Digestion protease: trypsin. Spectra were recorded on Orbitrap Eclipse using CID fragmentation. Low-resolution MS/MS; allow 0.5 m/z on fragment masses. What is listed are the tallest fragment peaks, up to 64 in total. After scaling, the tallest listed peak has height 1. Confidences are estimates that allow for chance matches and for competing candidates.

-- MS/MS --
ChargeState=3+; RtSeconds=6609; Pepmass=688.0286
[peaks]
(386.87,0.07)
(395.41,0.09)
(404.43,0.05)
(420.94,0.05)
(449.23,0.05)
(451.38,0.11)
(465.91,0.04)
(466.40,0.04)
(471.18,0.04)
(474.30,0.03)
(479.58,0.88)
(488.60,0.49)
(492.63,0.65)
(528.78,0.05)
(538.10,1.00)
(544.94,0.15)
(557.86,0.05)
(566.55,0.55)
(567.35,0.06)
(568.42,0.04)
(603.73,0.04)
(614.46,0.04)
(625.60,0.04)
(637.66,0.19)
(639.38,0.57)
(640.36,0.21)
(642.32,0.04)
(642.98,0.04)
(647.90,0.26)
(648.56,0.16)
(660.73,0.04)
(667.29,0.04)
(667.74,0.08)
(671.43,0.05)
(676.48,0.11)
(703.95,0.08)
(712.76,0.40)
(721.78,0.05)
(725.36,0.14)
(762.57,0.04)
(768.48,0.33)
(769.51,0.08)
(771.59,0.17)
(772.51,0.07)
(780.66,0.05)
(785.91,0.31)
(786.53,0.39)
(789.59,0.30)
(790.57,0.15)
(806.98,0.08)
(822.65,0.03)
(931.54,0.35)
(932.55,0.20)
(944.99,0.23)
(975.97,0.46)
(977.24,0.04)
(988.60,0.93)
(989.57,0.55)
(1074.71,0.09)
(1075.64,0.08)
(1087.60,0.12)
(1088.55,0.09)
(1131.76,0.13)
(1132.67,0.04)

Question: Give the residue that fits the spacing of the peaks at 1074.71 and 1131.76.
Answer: The gap is 57.05, which matches glycine (G), residue mass 57.02.

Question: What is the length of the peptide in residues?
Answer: Residues: 15.

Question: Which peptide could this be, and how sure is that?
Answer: [TMTpro]-VINGTWVGYEFPGYR
P(correct): 0.99

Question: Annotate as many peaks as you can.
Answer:
- y(3) or b(5)++, 395.41
- b(1), 404.43
- y(7)++, 466.40
- y(4)-H2O, 474.30
- b(7)++, 538.10
- b(8)++, 566.55
- b(3)-NH3, 614.46
- y(10)++, 637.66
- y(5), 639.38
- y(5) isotope, 640.36
- b(9)++, 647.90
- b(4)-NH3, 671.43
- b(10)++, 712.76
- y(6), 768.48
- y(6) isotope, 769.51
- b(5)-H2O, 771.59
- b(11)++, 785.91
- b(5), 789.59
- b(5) isotope, 790.57
- y(7), 931.54
- y(7) isotope, 932.55
- y(8), 988.60
- y(8) isotope, 989.57
- b(7), 1074.71
- y(9), 1087.60
- y(9) isotope, 1088.55
- b(8), 1131.76
- b(8) isotope, 1132.67